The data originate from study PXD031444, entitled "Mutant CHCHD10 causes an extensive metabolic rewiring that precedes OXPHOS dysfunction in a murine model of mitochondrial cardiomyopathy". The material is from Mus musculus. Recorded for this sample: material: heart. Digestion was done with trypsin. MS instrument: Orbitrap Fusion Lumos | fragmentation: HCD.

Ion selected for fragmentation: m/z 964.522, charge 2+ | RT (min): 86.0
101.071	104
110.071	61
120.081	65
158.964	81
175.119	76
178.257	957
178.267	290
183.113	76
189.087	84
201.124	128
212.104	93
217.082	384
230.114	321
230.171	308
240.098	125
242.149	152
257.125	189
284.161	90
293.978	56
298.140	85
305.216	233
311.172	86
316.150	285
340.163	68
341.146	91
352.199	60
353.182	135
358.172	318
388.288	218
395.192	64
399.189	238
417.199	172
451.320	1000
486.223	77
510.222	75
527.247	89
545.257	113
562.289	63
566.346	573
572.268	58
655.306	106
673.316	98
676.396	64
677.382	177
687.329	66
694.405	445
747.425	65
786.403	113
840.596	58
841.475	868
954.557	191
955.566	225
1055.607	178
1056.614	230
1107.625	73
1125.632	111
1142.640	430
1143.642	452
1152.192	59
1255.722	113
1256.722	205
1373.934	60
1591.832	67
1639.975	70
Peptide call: TDVTQQLSTLFQDK[+304.2071]
Est. probability: 99%
PTMs: a TMTpro tag on K14
Monoisotopic mass: 1927.0223 Da
Explained intensity: 70%
Protein: Apolipoprotein A-IV (Apoa4, P06728)
Residues: 52-65
Species: Mus musculus
Precursor neutral mass: 1927.029 Da
Order not shown by the fragments: T1-D2
Ions assigned:
m/z 101.071: immonium Q
m/z 120.081: immonium F
m/z 183.113: int(VT-H2O)
m/z 189.087: a2
m/z 201.124: int(VT)
m/z 212.104: int(TQ-H2O)
m/z 217.082: b2
m/z 230.114: int(TQ)
m/z 242.149: int(QL)
m/z 257.125: int(QQ)
m/z 298.140: b3-H2O
m/z 305.216: cleaved tag
m/z 316.150: b3
m/z 340.163: int(TQQ-H2O)
m/z 358.172: int(TQQ)
m/z 399.189: b4-H2O
m/z 417.199: b4
m/z 451.320: y1
m/z 527.247: b5-H2O
m/z 545.257: b5
m/z 566.346: y2
m/z 655.306: b6-H2O
m/z 673.316: b6
m/z 676.396: y3-H2O
m/z 677.382: y3-NH3
m/z 694.405: y3
m/z 747.425: y10-H2O 2+
m/z 786.403: b7
m/z 841.475: y4
m/z 954.557: y5
m/z 955.566: y5 M+1
m/z 1055.607: y6
m/z 1056.614: y6 M+1
m/z 1142.640: y7
m/z 1143.642: y7 M+1
m/z 1255.722: y8